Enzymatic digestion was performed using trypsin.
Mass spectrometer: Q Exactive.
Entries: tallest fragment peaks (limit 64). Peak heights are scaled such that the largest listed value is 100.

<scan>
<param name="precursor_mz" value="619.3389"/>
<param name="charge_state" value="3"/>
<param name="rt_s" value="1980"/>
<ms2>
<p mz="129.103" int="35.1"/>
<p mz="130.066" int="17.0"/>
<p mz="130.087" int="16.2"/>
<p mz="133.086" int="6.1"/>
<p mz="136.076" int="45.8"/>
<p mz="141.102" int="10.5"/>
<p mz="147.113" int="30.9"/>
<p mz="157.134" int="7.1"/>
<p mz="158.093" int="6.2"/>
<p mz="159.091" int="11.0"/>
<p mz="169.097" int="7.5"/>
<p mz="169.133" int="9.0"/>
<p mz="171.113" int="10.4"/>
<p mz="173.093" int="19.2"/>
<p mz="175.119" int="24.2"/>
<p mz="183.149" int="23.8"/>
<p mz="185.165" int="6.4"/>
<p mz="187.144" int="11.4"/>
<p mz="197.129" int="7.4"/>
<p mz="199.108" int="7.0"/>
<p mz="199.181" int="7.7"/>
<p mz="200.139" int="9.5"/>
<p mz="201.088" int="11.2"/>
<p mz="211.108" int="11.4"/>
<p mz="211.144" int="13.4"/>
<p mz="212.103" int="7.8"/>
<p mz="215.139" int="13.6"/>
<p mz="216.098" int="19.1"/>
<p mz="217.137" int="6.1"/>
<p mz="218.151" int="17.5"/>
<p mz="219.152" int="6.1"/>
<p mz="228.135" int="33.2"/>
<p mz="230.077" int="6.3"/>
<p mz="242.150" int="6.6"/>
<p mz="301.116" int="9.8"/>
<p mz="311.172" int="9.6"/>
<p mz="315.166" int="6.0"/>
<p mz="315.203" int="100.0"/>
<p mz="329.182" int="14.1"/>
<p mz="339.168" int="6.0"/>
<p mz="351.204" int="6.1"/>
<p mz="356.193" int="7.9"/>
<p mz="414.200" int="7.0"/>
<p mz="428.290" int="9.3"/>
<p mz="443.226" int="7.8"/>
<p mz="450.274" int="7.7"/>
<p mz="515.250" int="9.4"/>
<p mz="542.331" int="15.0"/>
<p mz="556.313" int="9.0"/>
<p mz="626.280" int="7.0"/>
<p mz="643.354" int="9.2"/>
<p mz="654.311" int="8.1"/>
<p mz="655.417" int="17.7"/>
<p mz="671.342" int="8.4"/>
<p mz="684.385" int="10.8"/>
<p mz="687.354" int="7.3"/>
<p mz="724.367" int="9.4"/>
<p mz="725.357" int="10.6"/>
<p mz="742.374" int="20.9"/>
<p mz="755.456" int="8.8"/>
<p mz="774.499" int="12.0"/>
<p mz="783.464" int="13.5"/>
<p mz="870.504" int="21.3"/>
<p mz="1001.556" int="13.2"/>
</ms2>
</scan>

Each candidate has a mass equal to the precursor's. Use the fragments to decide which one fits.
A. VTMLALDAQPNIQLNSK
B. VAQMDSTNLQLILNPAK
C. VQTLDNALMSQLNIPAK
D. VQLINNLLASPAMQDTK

C fits best. A count of matched b and y ions gives 1 for A, 6 for B, 13 for C and 2 for D.

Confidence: confident
Peak labels: 147.113 y1, 218.151 y2, 315.203 y3, 428.290 y4, 542.331 y5, 655.417 y6, 783.464 y7, 870.504 y8, 1001.556 y9, 228.135 b2, 329.182 b3, 671.342 b6, 742.374 b7, 129.103 y1-18, 130.087 y1-17, 211.108 b2-17, 311.172 b3-18, 654.311 b6-17, 724.367 b7-18, 725.357 b7-17, 200.139 a2, 141.102 PA-28 internal, 169.097 PA internal, 183.149 IP-28 internal, 187.144 TL-28 internal, 197.129 TL-18 internal, 211.144 IP internal, 215.139 TL internal, 216.098 SQ internal, 230.077 DN internal, 242.150 QL internal, 301.116 DNA internal, 356.193 QLN internal, 414.200 LDNA internal, 443.226 SQLN internal